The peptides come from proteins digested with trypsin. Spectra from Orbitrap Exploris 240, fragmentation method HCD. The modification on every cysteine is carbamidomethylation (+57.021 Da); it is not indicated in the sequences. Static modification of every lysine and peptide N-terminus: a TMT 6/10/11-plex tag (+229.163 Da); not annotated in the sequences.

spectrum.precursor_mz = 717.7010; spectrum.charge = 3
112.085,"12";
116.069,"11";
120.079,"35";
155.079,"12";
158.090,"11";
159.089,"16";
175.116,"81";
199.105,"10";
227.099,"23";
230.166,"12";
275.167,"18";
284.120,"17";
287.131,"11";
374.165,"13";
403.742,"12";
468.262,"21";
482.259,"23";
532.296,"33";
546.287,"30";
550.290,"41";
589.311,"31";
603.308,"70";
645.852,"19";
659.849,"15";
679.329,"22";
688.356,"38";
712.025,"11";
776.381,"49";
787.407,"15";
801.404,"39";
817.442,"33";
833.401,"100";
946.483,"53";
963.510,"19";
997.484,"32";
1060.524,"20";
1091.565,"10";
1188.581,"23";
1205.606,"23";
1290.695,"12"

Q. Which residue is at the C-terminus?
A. Arginine, R.

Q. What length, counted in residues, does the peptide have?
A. 15 residues in total.

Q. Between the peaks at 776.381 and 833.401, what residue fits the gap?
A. Difference 57.020, in line with glycine (G) (residue mass 57.021).

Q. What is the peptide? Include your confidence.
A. YRWVEQNLGPEFVER - near certain

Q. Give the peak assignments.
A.
imm(R-NH3)	112.085
imm(F)	120.079
int GP	155.079
y1-NH3	158.090
imm(W)	159.089
y1	175.116
int PE-CO	199.105
int PE	227.099
tag ion	230.166
b2++	275.167
int GPE	284.120
y2-NH3	287.131
int PEF	374.165
b5++	482.259
b2-NH3	532.296
b6++	546.287
y4	550.290
b7++	603.308
b8++	659.849
y5	679.329
b9++	688.356
precursor-NH3+++	712.025
y6	776.381
b11++	801.404
b4-NH3	817.442
y7	833.401
y8	946.483
b5	963.510
y9	1060.524
b6	1091.565
y10	1188.581
b7	1205.606

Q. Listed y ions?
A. y1, y4, y5, y6, y7, y8, y9 and y10.

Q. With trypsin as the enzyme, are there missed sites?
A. Yes; the enzyme missed 1, after R2.

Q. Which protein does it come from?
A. 5'(3')-deoxyribonucleotidase, cytosolic type (Nt5c, Q9JM14), residues 115 to 129.